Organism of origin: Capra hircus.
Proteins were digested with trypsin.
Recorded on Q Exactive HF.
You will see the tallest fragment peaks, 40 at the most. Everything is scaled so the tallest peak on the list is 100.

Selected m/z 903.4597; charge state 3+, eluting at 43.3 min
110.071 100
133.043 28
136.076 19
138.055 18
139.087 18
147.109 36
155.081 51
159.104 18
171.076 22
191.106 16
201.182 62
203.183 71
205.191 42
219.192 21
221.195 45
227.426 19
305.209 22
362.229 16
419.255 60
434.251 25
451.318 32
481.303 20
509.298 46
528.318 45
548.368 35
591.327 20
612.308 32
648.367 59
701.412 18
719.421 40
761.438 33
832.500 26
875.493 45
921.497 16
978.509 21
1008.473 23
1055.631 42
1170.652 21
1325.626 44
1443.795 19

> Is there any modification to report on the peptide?
Yes, namely an iTRAQ 8-plex tag on the N-terminus, carbamidomethylation on C7, carbamidomethylation on C10 and an iTRAQ 8-plex tag on K18.

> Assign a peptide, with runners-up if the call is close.
1) (itraq8)-NTAGINC(cam)ETC(cam)IDGFFRPK(itraq8) 99%

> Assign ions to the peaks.
133.043  imm C(cam)
419.255  b_1
451.318  y_1
528.318  y_6 2+
548.368  y_2
648.367  b_4
761.438  b_5
875.493  b_6
1055.631  y_6
1170.652  y_7
1443.795  y_9

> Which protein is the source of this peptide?
Laminin subunit alpha-2 (LAMA2, A0A452E6V7), residues 384 to 401; number of other genes with the same peptide: 5.